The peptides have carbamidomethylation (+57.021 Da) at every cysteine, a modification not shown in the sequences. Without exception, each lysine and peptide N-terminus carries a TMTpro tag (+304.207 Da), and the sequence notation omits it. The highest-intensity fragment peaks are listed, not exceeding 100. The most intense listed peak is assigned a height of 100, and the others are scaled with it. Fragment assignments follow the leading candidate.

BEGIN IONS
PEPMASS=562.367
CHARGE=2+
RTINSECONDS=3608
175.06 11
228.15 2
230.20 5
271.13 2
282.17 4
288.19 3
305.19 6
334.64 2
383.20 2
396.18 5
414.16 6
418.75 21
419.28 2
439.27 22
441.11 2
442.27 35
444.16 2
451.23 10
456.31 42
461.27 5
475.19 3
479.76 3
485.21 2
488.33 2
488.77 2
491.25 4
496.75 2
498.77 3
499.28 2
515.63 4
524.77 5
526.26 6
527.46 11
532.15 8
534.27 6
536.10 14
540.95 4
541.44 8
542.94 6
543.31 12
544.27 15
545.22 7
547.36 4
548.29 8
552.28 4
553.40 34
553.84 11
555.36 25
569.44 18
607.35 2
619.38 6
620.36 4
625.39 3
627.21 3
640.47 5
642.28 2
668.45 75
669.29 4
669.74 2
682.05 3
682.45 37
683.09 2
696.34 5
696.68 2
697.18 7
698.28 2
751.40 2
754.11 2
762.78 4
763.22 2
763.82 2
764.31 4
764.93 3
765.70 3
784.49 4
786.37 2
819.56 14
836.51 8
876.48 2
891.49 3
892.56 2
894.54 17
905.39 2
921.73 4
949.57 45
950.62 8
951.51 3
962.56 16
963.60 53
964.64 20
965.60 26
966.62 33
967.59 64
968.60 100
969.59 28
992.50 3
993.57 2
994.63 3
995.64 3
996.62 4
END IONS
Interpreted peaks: y1 at 175.06, y2 at 288.19, y4 at 456.31, y5 at 569.44, y6 at 682.45, b1 at 442.27, b2 at 555.36, b3 at 668.45, b5 at 836.51, b5++ at 418.75, b6 at 949.57, y4-NH3 at 439.27, a2 at 527.46, a3 at 640.47, precursor-H2O++ at 553.40, b3 13C at 669.29, b6 13C at 950.62
Plausible peptides:
1. HLLPALR (98%)
Mods: only the fixed ones; Molecular formula: C46[13C]7H91N13[15N]2O11; Explained intensity: 38%; Bonds covered: 5 of 6; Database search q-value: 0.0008; Source protein: Dimethylglycine oxidase (KY5_1140, A0A291Q3R3); Protein's organism: Streptomyces formicae; Neutral mass: 1122.719 Da; Residues whose order the peaks leave open: P4-A5

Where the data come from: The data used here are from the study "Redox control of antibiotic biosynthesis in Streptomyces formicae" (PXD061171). Sample source (organism): Streptomyces formicae. enzyme=trypsin. Precursors were fragmented using CID; instrument: Orbitrap Eclipse. The fragment scans are low resolution (about ±0.5 m/z).